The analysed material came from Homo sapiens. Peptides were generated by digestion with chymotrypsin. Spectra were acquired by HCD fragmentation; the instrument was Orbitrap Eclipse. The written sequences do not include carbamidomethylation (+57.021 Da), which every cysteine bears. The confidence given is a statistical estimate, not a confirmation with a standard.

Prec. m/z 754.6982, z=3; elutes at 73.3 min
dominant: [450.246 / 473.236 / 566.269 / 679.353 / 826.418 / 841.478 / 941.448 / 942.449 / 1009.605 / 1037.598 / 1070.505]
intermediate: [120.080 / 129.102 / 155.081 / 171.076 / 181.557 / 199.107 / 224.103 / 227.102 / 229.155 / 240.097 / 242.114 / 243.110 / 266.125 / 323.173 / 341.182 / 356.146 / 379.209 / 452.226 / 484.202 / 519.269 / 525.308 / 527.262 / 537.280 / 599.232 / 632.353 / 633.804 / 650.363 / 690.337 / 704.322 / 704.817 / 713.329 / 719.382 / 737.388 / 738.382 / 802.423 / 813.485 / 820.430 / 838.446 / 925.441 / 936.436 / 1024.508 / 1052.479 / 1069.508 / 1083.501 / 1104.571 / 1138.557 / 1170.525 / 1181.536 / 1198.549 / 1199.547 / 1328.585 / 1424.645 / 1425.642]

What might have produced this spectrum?
GAHLASISTPEEQDFINNRY (confidence 99%)

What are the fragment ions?
452.226,y3
566.269,y4
679.353,y5
826.418,y6
941.448,y7
1069.508,y8
1198.549,y9
1424.645,y11
942.449,y16++
266.125,b3
379.209,b4
450.246,b5
537.280,b6
650.363,b7
737.388,b8
838.446,b9
1052.479,y8-NH3
519.269,b6-H2O
632.353,b7-H2O
719.382,b8-H2O
820.430,b9-H2O
356.146,internal PEE
484.202,internal PEEQ
599.232,internal PEEQD
120.080,imm(F)
1199.547,y9 isotope

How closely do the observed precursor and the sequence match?
Error in ppm: +0.7 (calculated m/z 754.6977).

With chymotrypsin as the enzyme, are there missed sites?
2, on the C-terminal side of L4 and F15.

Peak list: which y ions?
y3, y4, y5, y6, y7, y8, y9, y11 and y16.